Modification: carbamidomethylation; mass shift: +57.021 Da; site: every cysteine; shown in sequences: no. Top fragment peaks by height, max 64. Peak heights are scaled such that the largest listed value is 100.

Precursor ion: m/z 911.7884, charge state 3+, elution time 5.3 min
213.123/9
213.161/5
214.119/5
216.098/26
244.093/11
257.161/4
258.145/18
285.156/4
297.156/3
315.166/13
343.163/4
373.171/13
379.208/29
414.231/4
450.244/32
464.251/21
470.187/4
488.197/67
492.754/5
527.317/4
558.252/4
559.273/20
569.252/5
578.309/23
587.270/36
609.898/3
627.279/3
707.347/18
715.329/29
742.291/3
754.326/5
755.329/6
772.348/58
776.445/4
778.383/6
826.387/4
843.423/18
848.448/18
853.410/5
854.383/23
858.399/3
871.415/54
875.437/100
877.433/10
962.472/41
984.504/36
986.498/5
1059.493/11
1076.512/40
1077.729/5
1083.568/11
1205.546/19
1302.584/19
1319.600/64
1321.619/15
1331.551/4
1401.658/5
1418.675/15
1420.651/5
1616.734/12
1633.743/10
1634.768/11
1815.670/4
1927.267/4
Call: LSDDIQGVLVFQVNENSPAEQAGFR (confidence 90%)
PTMs: none
Monoisotopic mass: 2732.3406 Da
Share of listed intensity explained: 40%
Bonds covered: 11 of 24
Precursor neutral mass: 2732.343 Da
Marked peaks: QGV internal at 285.156, VNE internal at 343.163, y3 at 379.208, y4 at 450.244, y5 at 578.309, y6 at 707.347, y7 at 778.383, y8 at 875.437, y9 at 962.472, y10-17 at 1059.493, y10 at 1076.512, y11 at 1205.546, y12-17 at 1302.584, y12 at 1319.600, y13 at 1418.675

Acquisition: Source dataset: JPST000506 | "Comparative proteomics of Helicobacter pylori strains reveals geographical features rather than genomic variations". Sample conditions: organism: Helicobacter pylori. Enzyme used for proteolysis: trypsin.